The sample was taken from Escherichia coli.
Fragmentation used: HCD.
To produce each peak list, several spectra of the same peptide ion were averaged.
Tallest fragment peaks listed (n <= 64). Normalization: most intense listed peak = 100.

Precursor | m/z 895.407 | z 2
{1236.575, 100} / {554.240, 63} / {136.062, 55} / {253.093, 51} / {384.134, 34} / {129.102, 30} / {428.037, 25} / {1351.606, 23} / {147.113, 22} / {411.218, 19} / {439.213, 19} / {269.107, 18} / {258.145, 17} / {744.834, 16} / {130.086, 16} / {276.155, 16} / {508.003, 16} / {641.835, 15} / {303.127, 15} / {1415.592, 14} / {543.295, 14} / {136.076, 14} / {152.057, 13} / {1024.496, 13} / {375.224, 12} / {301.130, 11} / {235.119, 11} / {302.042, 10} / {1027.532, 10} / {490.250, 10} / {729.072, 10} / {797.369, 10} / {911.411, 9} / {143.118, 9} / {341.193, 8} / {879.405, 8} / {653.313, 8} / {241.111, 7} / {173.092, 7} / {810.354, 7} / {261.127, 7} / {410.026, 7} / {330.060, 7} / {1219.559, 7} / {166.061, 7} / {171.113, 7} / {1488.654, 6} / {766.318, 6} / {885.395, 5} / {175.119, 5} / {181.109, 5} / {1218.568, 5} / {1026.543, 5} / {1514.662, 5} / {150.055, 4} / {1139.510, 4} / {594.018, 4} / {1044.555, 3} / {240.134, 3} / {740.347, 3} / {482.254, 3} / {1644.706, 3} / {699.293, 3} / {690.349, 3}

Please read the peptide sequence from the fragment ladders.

A precursor at m/z 895.407 with charge 2+ means a neutral mass of 1788.799 Da.

y series, C-terminal end first, starting from the mass of water plus a proton (19.018):
y1 147.113: +128.095 = K
y2 276.155: +129.042 = E
y3 375.224: +99.069 = V
y4 490.250: +115.026 = tentatively D
y5 653.313: +163.063 = Y
y6 740.347: +87.034 = S
y7 797.369: +57.022 = G
y8 911.411: +114.042 = N
y9 1024.496: +113.085 = L/I
y11 1236.575: +212.079 = tentatively D + P, order unknown
y12 1351.606: +115.031 = D
y13 1488.654: +137.048 = H
From: last y ion; to: whole peptide (MH+); difference: 301.15 = residues left unassigned

The b series is read from the N-terminus and starts from a proton (1.007):
b2 171.113: +170.106 = tentatively A + V, or G + L/I, order unknown
b4 439.213: +268.100 = tentatively H + M, order unknown
b5 554.240: +115.027 = D
b7 766.318: +212.078 = tentatively D + P, order unknown
b8 879.405: +113.087 = L/I
b(n) 1415.592: +536.187 = residues left unassigned
b(n) 1514.662: +99.070 = V
Subtract the last b ion from the whole peptide (MH+, less water): 257.13 = tentatively A + W, or E + K, or R + T, order unknown

Given the precursor mass, the b ion at 171.113 and the y ion at 1488.654 break bonds that are 131.05 apart: M

Putting the steps together: (170.106 Da)MHD(212.078 Da)LNGSY(115.026 Da)VEK. This is not a full sequence. Mass does not tell L from I, so L stands for either.

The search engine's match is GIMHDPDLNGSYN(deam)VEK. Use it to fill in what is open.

170.106 = GI (calculated 170.106)
212.078 = PD (calculated 212.080)
115.026 = N(deam) (calculated 115.027)
Total: 1788.799 Da calculated, 1788.799 Da from the precursor.

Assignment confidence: confident
Peak labels: y1-18 = 129.10; y1-17 = 130.09; Imm-Y = 136.08; a2 = 143.12; y1 = 147.11; b2 = 171.11; int. MH-28 = 241.11; int. HD = 253.09; y2-18 = 258.15; int. MH = 269.11; y2 = 276.16; y3 = 375.22; int. MHD = 384.13; a4 = 411.22; b4 = 439.21; y4 = 490.25; b5 = 554.24; y5 = 653.31; b13-18^2 = 699.29; y6 = 740.35; y13^2 = 744.83; b7 = 766.32; y7 = 797.37; y14^2 = 810.35; b8 = 879.41; y8 = 911.41; y9 = 1024.50; y11-18 = 1218.57; y11-17 = 1219.56; y11 = 1236.58; y12 = 1351.61; b13 = 1415.59; y13 = 1488.65; b14 = 1514.66